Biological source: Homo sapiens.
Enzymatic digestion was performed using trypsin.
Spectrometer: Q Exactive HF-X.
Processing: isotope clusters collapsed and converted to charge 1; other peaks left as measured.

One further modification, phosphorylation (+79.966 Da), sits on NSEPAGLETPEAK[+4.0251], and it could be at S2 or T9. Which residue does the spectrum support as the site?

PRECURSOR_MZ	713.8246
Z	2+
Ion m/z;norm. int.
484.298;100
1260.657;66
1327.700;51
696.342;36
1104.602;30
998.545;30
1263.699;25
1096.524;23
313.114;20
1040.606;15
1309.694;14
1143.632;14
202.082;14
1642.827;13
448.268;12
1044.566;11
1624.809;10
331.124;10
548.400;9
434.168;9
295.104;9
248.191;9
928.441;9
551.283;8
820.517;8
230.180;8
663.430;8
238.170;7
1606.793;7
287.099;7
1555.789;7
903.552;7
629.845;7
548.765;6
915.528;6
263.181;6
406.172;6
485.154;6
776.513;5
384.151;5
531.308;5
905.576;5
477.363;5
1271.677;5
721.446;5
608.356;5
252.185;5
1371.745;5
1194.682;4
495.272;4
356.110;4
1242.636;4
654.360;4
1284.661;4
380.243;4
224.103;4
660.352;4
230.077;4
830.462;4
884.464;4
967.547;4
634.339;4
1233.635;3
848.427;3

Placement on T9 fits b_2 at 202.082, b_3 at 331.124 and y_10 at 1096.524; placement on S2 does not. The modified site is T9, giving NSEPAGLET[+79.9663]PEAK[+4.0251].

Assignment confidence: near certain
Peak annotations:
998.545,y_10-H3PO4
1096.524,y_10
313.114,b_3-H2O
202.082,b_2
448.268,y_4
331.124,b_3
928.441,y_8
548.765,y_10++
531.308,y_5-H3PO4
660.352,y_6-H3PO4
830.462,y_8-H3PO4